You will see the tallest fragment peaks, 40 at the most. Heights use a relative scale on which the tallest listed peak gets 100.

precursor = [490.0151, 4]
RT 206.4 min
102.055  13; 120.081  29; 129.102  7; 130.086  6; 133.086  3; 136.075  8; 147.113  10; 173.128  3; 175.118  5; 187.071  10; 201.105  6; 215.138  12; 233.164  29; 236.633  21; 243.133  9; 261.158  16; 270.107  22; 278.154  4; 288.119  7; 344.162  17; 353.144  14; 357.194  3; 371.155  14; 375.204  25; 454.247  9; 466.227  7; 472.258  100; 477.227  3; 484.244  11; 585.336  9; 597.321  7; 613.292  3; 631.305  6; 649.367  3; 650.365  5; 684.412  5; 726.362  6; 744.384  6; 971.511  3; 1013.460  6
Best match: IFPGDTILETGEVIPPMK, very high
Chemical formula: C90H145N19O27S; Calculated monoisotopic mass: 1956.0278 Da; Mass error: +1.8 ppm; Share of listed intensity explained: 80%; Species: Homo sapiens; Observed mass: 1956.031 Da; Order taken from the database: I1-F2, P3-T6, L8-E9, T10-E12
Ions assigned: 147.113: y1+, 278.154: y2+, 375.204: y3+, 472.258: y4+, 236.633: y4++, 585.336: y5+, 684.412: y6+, 971.511: y9+, 261.158: b2+, 631.305: b6+, 744.384: b7+, 129.102: y1-H2O+, 130.086: y1-NH3+, 357.194: y3-H2O+, 454.247: y4-H2O+, 613.292: b6-H2O+, 233.164: a2+, 187.071: internal GE, 215.138: internal TI, 243.133: internal LE, 270.107: internal PGD, 288.119: internal ETG, 371.155: internal PGDT, 597.321: internal PGDTIL, 102.055: immonium E, 120.081: immonium F

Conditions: Sample organism: Homo sapiens. Sample conditions: material: colorectal tissue, microdissected cells (FFPE); clinical group: adenoma. Cleaved with trypsin. How were the ions fragmented? By HCD.